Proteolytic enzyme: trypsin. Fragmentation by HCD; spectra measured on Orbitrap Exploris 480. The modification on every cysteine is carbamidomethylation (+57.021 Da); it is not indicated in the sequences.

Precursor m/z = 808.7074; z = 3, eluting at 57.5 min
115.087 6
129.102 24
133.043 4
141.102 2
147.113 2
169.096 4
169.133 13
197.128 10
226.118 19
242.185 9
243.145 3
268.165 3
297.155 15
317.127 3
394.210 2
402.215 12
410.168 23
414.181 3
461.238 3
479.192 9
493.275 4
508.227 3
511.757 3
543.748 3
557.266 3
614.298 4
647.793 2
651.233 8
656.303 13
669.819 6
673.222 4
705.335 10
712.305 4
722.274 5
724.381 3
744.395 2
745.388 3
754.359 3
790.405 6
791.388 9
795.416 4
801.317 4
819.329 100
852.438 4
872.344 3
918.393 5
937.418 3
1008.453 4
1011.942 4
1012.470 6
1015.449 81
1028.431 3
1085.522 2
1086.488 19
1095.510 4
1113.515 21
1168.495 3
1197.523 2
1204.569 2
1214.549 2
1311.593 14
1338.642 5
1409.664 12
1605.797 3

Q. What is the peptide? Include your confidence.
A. IKCPPGAAGCTPQAPVPAGDGCDK
Confidence: 99%

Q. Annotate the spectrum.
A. 129.102 y1-H2O; 133.043 immonium C(cam); 141.102 internal-AP-CO; 147.113 y1; 169.096 internal-AP; 169.133 internal-PV-CO; 197.128 internal-PV; 226.118 internal-PQ; 242.185 b2; 268.165 internal-APV; 297.155 internal-PQA; 394.210 internal-PQAP; 402.215 b3; 410.168 y8 2+; 479.192 y4; 493.275 internal-PQAPV; 508.227 y10 2+; 543.748 y11 2+; 557.266 b11 2+; 647.793 y13-NH3 2+; 651.233 y6; 656.303 y13 2+; 669.819 b13 2+; 705.335 b14 2+; 722.274 y7; 724.381 b7; 795.416 b8; 801.317 y8-H2O; 819.329 y8; 852.438 b9; 918.393 y9; 1011.942 y21 2+; 1012.470 b10; 1015.449 y10; 1085.522 a11; 1086.488 y11; 1095.510 b11-H2O; 1113.515 b11; 1197.523 y12-NH3; 1214.549 y12; 1311.593 y13; 1338.642 b13; 1409.664 b14; 1605.797 b16

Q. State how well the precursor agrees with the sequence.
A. The error is -1.2 ppm relative to the theoretical m/z of 808.7083.